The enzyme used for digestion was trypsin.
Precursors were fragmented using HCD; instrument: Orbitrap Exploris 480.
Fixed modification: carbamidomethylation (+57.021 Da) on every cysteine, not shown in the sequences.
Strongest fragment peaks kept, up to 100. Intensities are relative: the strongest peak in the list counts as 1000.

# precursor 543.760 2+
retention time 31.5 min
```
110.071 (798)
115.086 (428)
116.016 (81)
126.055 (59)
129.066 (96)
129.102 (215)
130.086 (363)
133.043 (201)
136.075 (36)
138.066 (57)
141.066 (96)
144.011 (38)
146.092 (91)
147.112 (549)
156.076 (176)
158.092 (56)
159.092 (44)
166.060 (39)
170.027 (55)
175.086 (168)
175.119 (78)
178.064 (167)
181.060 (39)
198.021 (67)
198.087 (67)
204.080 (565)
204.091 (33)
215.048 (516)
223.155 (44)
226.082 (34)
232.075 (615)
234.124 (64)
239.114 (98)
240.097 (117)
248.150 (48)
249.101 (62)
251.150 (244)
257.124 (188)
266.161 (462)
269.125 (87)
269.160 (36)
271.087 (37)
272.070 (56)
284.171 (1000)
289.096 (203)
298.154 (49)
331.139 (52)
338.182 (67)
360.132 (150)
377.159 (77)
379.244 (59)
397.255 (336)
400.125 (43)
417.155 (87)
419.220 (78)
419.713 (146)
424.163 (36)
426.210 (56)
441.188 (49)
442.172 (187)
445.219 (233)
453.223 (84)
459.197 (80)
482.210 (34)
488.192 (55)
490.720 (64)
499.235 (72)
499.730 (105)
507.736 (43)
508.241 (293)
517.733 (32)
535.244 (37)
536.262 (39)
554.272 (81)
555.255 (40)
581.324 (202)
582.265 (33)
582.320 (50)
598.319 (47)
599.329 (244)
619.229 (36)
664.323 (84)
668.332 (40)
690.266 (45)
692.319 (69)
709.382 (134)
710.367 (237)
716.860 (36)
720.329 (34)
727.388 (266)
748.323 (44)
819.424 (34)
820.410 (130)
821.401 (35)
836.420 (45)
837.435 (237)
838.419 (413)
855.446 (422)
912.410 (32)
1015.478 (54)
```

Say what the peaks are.
147.112,y1 +K
284.171,y2 +H
397.255,y3 +L
599.329,y4 +W(+15.99)
727.388,y5 +Q
855.446,y6 +Q
1015.478,y7 +C
508.241,y7++
232.075,b2 +AC
360.132,b3 +Q
488.192,b4 +Q
690.266,b5 +W(+15.99)
129.102,y1-H2O
130.086,y1-NH3
266.161,y2-H2O
379.244,y3-H2O
710.367,y5-NH3
838.419,y6-NH3
419.713,y6-NH3++
499.730,y7-NH3++
204.080,a2
535.244,precursor-NH3++
223.155,int LH-CO
251.150,int LH
257.124,int QQ
289.096,int CQ
331.139,int QW(+15.99)
417.155,int CQQ
453.223,int W(+15.99)LH
459.197,int QQW(+15.99)
619.229,int CQQW(+15.99)
110.071,H immonium
133.043,C(cam) immonium
159.092,W immonium

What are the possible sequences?
  ACQQW(+15.99)LHK (90%)

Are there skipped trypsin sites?
None were missed.

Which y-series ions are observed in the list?
y1, y2, y3, y4, y5, y6 and y7.

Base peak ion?
m/z 284.171: y2, the last 2 residues (HK), charge 1+.